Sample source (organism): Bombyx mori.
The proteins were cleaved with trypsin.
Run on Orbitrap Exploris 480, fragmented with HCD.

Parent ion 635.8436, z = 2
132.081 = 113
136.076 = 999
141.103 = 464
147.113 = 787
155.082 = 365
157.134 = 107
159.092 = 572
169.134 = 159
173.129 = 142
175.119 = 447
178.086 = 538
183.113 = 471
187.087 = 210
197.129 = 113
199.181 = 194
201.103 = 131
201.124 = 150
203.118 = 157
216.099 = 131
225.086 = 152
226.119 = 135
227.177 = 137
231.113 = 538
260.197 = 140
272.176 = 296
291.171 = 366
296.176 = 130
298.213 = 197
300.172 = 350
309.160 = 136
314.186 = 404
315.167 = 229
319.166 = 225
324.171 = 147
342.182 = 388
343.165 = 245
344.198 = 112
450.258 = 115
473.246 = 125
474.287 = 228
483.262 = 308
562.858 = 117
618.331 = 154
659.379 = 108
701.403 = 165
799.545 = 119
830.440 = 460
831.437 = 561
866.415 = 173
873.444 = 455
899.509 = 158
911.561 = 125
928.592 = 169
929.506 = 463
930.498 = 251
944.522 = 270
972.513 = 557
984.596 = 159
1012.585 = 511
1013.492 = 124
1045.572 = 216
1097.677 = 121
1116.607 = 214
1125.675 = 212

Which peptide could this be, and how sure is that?
GPATLEIDWIR [very strong]

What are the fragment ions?
mz,ion
175.119,y1+
474.287,y3+
831.437,y6+
944.522,y7+
1045.572,y8+
1116.607,y9+
155.082,b2+
226.119,b3+
309.160,b4-H2O+
159.092,immonium W

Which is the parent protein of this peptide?
NADH:ubiquinone oxidoreductase intermediate-associated protein 30 domain-containing protein (101739791, A0A8R1WLL6), residues 204 to 214.

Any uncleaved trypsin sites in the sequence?
No site was missed.

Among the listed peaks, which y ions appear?
y1, y3, y6, y7, y8 and y9.

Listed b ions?
b2 and b3.